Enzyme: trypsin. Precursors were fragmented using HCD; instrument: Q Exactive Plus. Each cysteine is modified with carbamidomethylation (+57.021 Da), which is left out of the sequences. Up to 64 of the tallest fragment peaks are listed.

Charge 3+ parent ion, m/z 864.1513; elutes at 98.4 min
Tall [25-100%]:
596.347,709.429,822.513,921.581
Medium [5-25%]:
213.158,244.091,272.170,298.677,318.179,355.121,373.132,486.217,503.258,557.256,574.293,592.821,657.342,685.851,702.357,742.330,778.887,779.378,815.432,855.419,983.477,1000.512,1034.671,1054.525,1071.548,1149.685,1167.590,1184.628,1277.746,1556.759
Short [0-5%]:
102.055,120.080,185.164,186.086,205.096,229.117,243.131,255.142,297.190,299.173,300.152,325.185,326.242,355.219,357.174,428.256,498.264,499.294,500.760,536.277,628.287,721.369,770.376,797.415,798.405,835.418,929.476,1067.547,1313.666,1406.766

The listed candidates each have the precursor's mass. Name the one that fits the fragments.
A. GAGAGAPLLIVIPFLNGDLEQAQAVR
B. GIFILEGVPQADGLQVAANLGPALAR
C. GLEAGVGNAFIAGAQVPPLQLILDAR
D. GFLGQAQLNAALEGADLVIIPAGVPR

D fits best.

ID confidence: confident, 99%
Ions assigned: 596.347 = y6; 822.513 = y8; 709.429 = y7; 921.581 = y9; 373.132 = int. EGAD; 1071.548 = b11; 298.677 = y6^2; 1556.759 = b16; 272.170 = y2; 1184.628 = b12; 815.432 = b8; 1000.512 = b10; 1149.685 = y11; 574.293 = b6; 1054.525 = b11-NH3; 503.258 = b5; 318.179 = b3; 244.091 = int. GAD; 1034.671 = y10; 702.357 = b7; 983.477 = b10-NH3; 213.158 = int. LV; 1277.746 = y13; 120.080 = Imm-F; 255.142 = y2-NH3; 205.096 = b2; 1313.666 = b13; 243.131 = int. LE; 428.256 = y4; 300.152 = int. LEG; 929.476 = b9; 499.294 = y5; 355.219 = y7^2; 798.405 = b8-NH3; 185.164 = int. LV-CO; 186.086 = int. GQ; 325.185 = int. PAGV; 357.174 = int. GADL; 229.117 = int. DL; 326.242 = int. LVI; 797.415 = b8-H2O; 102.055 = Imm-E